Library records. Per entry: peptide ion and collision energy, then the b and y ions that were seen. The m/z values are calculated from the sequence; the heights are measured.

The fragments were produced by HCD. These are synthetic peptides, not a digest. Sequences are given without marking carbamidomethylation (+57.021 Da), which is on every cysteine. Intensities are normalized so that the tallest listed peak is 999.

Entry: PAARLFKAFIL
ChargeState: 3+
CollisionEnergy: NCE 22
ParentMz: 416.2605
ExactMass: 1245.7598
mass: [132.102, 169.097, 245.186, 392.745, 396.235, 428.264, 501.798, 539.842, 558.340, 575.361, 656.388, 784.483, 855.520, 1002.588]
rel_int: [539, 70, 200, 70, 20, 160, 599, 330, 999, 979, 140, 50, 20, 20]
label: ["y1", "b2", "y2", "b7^2+", "b4", "b8^2+", "b9^2+", "y9^2+", "b10^2+", "y10^2+", "b6", "b7", "b8", "b9"]

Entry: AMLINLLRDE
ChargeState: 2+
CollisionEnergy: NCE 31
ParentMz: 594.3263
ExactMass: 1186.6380
mass: [148.060, 203.085, 263.087, 316.169, 419.188, 429.253, 532.273, 543.296, 645.357, 656.380, 759.400, 872.484, 925.565, 985.568]
rel_int: [80, 599, 50, 509, 170, 40, 310, 40, 210, 30, 999, 609, 50, 430]
label: ["y1", "b2", "y2", "b3", "y3", "b4", "y4", "b5", "y5", "b6", "y6", "y7", "b8", "y8"]

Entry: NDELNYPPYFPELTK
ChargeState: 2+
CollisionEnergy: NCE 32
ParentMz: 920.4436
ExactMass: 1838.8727
mass: [147.113, 230.077, 248.160, 359.120, 361.245, 472.204, 490.287, 497.766, 546.292, 586.247, 587.340, 734.408, 749.310, 897.472, 994.524, 1091.577, 1254.641, 1368.683, 1481.767]
rel_int: [20, 280, 40, 430, 40, 120, 10, 10, 70, 60, 420, 120, 130, 50, 150, 999, 90, 50, 20]
label: ["y1", "b2", "y2", "b3", "y3", "b4", "y4", "y8^2+", "y9^2+", "b5", "y5", "y6", "b6", "y7", "y8", "y9", "y10", "y11", "y12"]

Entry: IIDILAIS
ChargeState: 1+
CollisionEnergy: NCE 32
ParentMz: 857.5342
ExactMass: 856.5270
mass: [219.134, 227.175, 342.202, 455.286, 568.370, 639.408]
rel_int: [40, 170, 999, 430, 120, 210]
label: ["y2", "b2", "b3", "b4", "b5", "b6"]

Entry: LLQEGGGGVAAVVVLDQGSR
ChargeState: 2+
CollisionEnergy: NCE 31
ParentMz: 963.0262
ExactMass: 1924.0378
mass: [175.119, 227.175, 262.151, 319.172, 355.234, 447.231, 484.277, 541.298, 562.258, 598.320, 655.341, 675.342, 712.362, 774.410, 811.431, 849.942, 873.479, 882.468, 953.505, 972.547, 1043.584, 1052.573, 1114.621, 1151.642, 1213.690, 1270.711, 1327.733, 1384.754, 1441.776, 1570.818, 1698.877]
rel_int: [60, 170, 30, 90, 190, 599, 80, 20, 250, 20, 20, 390, 70, 420, 80, 30, 609, 50, 70, 420, 569, 40, 999, 20, 160, 230, 250, 290, 669, 420, 50]
label: ["y1", "b2", "y2", "y3", "b3", "y4", "b4", "b5", "y5", "b6", "b7", "y6", "b8", "y7", "b9", "y18^2+", "y8", "b10", "b11", "y9", "y10", "b12", "y11", "b13", "y12", "y13", "y14", "y15", "y16", "y17", "y18"]

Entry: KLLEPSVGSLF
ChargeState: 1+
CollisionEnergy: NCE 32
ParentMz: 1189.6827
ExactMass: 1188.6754
mass: [166.086, 242.186, 279.170, 355.270, 423.224, 484.313, 522.292, 581.366, 668.398, 706.377, 767.466, 824.488, 835.420, 911.520, 1024.604]
rel_int: [20, 40, 40, 80, 30, 260, 90, 30, 90, 999, 250, 100, 40, 110, 140]
label: ["y1", "b2", "y2", "b3", "y4", "b4", "y5", "b5", "b6", "y7", "b7", "b8", "y8", "b9", "b10"]

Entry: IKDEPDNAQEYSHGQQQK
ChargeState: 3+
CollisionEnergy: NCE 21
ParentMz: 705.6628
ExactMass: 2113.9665
mass: [147.113, 242.186, 275.171, 357.213, 363.188, 406.704, 486.256, 488.236, 570.762, 588.310, 695.810, 698.336, 709.326, 725.369, 764.339, 766.840, 812.401, 815.366, 856.879, 879.888, 920.908, 937.401, 984.938, 1104.507, 1140.517]
rel_int: [20, 220, 20, 40, 40, 30, 110, 30, 30, 40, 30, 20, 100, 30, 50, 20, 40, 460, 20, 120, 20, 999, 30, 20, 30]
label: ["y1", "b2", "y2", "b3", "y6^2+", "y7^2+", "b4", "y8^2+", "b10^2+", "y5", "b12^2+", "b6", "y12^2+", "y6", "b13^2+", "y13^2+", "y7", "y14^2+", "b15^2+", "y15^2+", "b16^2+", "y16^2+", "b17^2+", "y9", "b10"]

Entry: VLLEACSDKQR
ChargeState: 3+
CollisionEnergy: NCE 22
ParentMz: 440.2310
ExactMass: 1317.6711
mass: [213.160, 432.703, 497.225, 553.767, 610.309, 864.399]
rel_int: [120, 60, 130, 999, 200, 10]
label: ["b2", "y7^2+", "y8^2+", "y9^2+", "y10^2+", "y7"]

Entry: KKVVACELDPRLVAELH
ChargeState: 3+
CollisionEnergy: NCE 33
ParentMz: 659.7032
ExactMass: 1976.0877
mass: [129.102, 156.077, 228.171, 257.197, 269.161, 356.266, 398.203, 455.334, 467.777, 469.241, 526.371, 681.393, 686.402, 726.369, 761.888, 811.422, 815.444, 854.974, 860.956, 934.547, 1043.555]
rel_int: [240, 999, 10, 80, 190, 80, 20, 50, 869, 20, 40, 10, 20, 20, 30, 30, 20, 20, 30, 130, 160]
label: ["b2^2+", "y1", "b4^2+", "b2", "y2", "b3", "y3", "b4", "y8^2+", "y4", "b5", "y6", "b6", "y12^2+", "y13^2+", "y14^2+", "b7", "b15^2+", "y15^2+", "y8", "b9"]